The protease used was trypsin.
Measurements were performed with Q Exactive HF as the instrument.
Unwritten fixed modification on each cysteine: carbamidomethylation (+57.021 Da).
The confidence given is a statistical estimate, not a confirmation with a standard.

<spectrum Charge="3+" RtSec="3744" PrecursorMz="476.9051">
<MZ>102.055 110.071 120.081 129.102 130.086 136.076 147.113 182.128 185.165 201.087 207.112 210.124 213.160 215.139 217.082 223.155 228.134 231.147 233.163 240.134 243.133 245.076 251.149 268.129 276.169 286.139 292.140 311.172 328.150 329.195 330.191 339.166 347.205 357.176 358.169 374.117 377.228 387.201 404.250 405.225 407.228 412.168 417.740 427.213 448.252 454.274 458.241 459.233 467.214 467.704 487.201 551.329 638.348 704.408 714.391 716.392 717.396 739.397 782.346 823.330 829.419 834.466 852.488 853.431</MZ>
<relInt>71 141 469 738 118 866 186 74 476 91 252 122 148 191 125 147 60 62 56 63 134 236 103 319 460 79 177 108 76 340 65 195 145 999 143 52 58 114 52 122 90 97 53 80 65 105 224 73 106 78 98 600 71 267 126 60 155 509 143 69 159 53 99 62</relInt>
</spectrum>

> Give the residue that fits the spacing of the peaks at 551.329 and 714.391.
The spacing comes out at 163.062. That corresponds to tyrosine (Y), residue mass 163.063.

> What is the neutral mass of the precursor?
First m/z − 1.00728, then × 3: 1427.693 Da.

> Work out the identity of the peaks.
* 147.11 = y(1) +K
* 454.27 = y(4) +GHI
* 551.33 = y(5) +P
* 276.17 = y(5)^2+
* 714.39 = y(6) +Y
* 829.42 = y(7) +D
* 243.13 = b(2) +IE
* 487.20 = b(4) +DE
* 129.10 = y(1)-H2O
* 130.09 = y(1)-NH3
* 215.14 = a(2)
* 292.14 = internal PGH
* 374.12 = internal EDE
* 405.23 = internal PGHI
* 102.06 = Imm-E
* 110.07 = Imm-H
* 136.08 = Imm-Y

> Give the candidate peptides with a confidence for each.
IEDELDYPGHIK
P(correct): 99%